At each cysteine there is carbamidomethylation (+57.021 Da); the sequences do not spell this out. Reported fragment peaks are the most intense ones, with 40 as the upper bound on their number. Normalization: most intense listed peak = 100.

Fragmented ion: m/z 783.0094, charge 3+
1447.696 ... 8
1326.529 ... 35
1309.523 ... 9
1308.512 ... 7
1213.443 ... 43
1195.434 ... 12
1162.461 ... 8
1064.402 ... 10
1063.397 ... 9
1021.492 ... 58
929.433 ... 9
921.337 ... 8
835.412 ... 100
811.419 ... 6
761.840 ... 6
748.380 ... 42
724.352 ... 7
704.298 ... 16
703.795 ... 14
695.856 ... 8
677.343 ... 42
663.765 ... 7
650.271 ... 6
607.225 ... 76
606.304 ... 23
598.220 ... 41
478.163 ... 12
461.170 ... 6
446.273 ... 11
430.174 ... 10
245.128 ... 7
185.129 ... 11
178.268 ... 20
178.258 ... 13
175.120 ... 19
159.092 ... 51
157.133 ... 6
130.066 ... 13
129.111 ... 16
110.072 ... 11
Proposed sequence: EYHAEHDSEDIWSAACTAVR 0.90
Chemical formula: C99H143N29O36S; Calculated mass: 2345.9971 Da; Error: +3.9 ppm; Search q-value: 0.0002; Source protein: Probable L-ribulokinase protein (RHE_CH03676, Q2K405); Protein positions: 41-60
Fragment ions:
1447.696 ... 8 unknown
1326.529 ... 35 b11
1309.523 ... 9 b11-H2O M+1
1308.512 ... 7 b11-H2O
1213.443 ... 43 b10
1195.434 ... 12 b10-H2O
1162.461 ... 8 unknown
1064.402 ... 10 unknown
1063.397 ... 9 unknown
1021.492 ... 58 y9
929.433 ... 9 unknown
921.337 ... 8 unknown
835.412 ... 100 y8
811.419 ... 6 unknown
761.840 ... 6 unknown
748.380 ... 42 y7
724.352 ... 7 unknown
704.298 ... 16 unknown
703.795 ... 14 unknown
695.856 ... 8 unknown
677.343 ... 42 y6
663.765 ... 7 b11++
650.271 ... 6 unknown
607.225 ... 76 b10++
606.304 ... 23 y5
598.220 ... 41 b10-H2O++
478.163 ... 12 unknown
461.170 ... 6 unknown
446.273 ... 11 y4
430.174 ... 10 b3
245.128 ... 7 unknown
185.129 ... 11 unknown
178.268 ... 20 unknown
178.258 ... 13 unknown
175.120 ... 19 y1
159.092 ... 51 W immonium
157.133 ... 6 unknown
130.066 ... 13 unknown
129.111 ... 16 unknown
110.072 ... 11 H immonium

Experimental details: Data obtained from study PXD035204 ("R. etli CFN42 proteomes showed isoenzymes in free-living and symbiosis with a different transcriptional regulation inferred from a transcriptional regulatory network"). Origin (species): Rhizobium etli CFN 42. Experimental condition: strain: CFN42; material: bacteroids from root nodules; setting: symbiosis with Phaseolus vulgaris; time: 18 days post-inoculation. Digestion was done with trypsin. Measured on LTQ (HCD).